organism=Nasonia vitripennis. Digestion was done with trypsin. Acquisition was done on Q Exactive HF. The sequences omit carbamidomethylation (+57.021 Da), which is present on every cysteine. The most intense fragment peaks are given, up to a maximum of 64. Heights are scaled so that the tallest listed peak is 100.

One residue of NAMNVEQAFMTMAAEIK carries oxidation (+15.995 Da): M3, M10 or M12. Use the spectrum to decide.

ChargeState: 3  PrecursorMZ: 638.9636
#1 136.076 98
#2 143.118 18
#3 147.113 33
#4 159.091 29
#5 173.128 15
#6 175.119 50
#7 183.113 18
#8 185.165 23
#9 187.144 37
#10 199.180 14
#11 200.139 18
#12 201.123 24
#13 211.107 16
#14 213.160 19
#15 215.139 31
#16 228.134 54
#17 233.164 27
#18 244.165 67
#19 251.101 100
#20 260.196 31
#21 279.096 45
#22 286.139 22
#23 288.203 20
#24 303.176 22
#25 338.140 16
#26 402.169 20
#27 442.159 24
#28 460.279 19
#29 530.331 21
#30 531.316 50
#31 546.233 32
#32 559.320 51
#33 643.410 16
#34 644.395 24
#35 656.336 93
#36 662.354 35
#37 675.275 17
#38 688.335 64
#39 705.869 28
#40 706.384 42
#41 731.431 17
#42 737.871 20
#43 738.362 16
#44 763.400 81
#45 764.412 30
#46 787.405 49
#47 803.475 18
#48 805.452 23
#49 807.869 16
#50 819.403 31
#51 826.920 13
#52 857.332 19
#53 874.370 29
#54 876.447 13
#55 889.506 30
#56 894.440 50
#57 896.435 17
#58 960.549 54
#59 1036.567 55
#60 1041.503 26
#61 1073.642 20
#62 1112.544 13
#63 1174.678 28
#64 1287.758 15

For b(5) at 546.233, b(8) at 874.370 and y(8) at 894.440, M3 gives a match and placement on M10 gives none. Take y(6) at 662.354, y(7) at 763.400 and y(8) at 894.440: this evidence fits M3 and not M12. Localized to M3: NAM(ox)NVEQAFMTMAAEIK.

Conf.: secure
Assignments: 147.113 y(1); 260.196 y(2); 460.279 y(4); 531.316 y(5); 546.233 b(5); 662.354 y(6); 675.275 b(6); 763.400 y(7); 874.370 b(8); 894.440 y(8); 1041.503 y(9); 1112.544 y(10)